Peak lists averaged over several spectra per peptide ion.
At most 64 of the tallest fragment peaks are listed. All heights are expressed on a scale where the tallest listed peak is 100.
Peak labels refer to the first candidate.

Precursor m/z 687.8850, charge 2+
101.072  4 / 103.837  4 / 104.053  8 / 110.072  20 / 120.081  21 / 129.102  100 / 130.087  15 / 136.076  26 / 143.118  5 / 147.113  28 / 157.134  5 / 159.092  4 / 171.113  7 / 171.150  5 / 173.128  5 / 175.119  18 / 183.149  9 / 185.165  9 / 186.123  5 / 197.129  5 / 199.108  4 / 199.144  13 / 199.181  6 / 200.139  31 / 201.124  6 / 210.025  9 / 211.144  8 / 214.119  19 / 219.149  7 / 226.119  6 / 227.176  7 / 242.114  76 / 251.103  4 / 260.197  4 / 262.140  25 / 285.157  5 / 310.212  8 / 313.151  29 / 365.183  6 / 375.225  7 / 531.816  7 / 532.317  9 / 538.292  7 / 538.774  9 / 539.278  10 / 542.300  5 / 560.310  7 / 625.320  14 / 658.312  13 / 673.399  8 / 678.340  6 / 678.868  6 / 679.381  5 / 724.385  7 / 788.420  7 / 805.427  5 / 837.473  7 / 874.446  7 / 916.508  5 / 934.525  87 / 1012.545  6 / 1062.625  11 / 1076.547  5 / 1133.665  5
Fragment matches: y1 at 147.113, y2 at 262.140, y3 at 375.225, y5 at 625.320, y6 at 724.385, y8 at 934.525, y9 at 1062.625, y9++ at 531.816, y10 at 1133.665, b2 at 242.114, b3 at 313.151, y1-H2O at 129.102, y1-NH3 at 130.087, y8-H2O at 916.508, a2 at 214.119, a3 at 285.157, int. VA-CO at 143.118, int. VA at 171.113, int. PL-CO at 183.149, int. AK at 200.139, int. PL at 211.144, int. SY at 251.103, int. PLV at 310.212, int. PLVSY at 560.310, int. PLVSYI at 673.399, immonium Y at 136.076, y9++ 13C at 532.317
ID: [+27.9949]-NVAKPLVSYIDK
Est. probability: 99%
Other possibilities: none close
Modified residues: formylation on the N-terminus; Backbone bonds with an ion: 8 of 11; Organism: Escherichia coli

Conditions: Derived from Escherichia coli. These are HCD spectra.